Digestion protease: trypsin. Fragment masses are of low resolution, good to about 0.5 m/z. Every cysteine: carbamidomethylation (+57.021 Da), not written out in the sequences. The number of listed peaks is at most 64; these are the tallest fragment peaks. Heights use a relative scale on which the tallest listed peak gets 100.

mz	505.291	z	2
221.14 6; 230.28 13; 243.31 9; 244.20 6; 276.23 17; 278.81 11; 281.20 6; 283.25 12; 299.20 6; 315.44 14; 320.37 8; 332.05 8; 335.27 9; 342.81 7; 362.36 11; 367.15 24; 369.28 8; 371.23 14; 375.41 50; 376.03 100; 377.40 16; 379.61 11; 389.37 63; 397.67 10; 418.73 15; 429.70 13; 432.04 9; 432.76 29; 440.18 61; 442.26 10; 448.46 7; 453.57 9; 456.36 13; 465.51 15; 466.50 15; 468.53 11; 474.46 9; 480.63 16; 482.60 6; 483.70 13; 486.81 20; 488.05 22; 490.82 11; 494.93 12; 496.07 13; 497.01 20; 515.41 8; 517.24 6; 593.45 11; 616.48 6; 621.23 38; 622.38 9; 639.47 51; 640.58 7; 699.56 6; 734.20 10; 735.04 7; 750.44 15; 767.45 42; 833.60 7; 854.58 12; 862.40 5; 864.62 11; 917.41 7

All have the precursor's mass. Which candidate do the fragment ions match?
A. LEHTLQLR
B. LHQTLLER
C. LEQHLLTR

C; LEQHLLTR.

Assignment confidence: 98%
Fragment assignments: y3 389.37, y5 639.47, y6-H2O^2+ 375.41, y6 767.45, y2 276.23, y6-NH3 750.44, b3 371.23, y5^2+ 320.37, y5 13C 640.58